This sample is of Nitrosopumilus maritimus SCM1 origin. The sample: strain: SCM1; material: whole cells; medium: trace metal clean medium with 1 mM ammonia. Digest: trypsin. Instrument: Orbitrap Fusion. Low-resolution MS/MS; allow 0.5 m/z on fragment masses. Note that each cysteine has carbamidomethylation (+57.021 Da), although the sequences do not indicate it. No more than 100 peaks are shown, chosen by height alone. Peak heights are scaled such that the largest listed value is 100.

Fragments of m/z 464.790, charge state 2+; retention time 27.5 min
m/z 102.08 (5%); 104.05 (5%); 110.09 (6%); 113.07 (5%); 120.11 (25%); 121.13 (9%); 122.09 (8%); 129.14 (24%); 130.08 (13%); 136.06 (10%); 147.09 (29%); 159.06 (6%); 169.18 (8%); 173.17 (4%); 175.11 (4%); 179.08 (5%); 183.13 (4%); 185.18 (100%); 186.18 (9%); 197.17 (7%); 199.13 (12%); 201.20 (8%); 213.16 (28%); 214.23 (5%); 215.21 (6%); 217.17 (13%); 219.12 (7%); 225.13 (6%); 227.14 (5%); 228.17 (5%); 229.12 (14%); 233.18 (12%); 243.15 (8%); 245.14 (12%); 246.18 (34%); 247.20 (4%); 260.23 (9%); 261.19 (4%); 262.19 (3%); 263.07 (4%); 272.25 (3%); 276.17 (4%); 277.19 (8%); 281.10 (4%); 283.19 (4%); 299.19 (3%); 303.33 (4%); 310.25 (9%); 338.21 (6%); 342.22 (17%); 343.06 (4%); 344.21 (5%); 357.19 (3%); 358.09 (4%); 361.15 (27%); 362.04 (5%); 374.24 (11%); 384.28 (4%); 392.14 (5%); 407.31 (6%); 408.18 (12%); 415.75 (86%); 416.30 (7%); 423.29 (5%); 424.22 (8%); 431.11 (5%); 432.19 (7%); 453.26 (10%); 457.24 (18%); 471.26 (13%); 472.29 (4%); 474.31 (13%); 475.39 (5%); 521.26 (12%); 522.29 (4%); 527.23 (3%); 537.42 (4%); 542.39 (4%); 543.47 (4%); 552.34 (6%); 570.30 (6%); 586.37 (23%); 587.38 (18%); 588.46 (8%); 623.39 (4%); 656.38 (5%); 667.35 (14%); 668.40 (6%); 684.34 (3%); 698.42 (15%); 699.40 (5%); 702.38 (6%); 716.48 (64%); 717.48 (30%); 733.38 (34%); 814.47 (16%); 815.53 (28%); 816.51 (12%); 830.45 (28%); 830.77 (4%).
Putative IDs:
* LVELIDVK [high]
PTMs: none; Chemical formula: C43H77N9O13; Intensity explained: 42%; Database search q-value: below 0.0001; Organism: Nitrosopumilus maritimus; Neutral mass: 927.565 Da; Order not shown by the fragments: none
Marked peaks: 147.09 y1+ | 246.18 y2+ | 361.15 y3+ | 474.31 y4+ | 587.38 y5+ | 716.48 y6+ | 815.53 y7+ | 213.16 b2+ | 342.22 b3+ | 129.14 y1-H2O+ | 229.12 y2-NH3+ | 344.21 y3-NH3+ | 457.24 y4-NH3+ | 698.42 y6-H2O+ | 185.18 a2+ | 362.04 y3+ iso1 | 475.39 y4+ iso1 | 588.46 y5+ iso1 | 717.48 y6+ iso1 | 816.51 y7+ iso1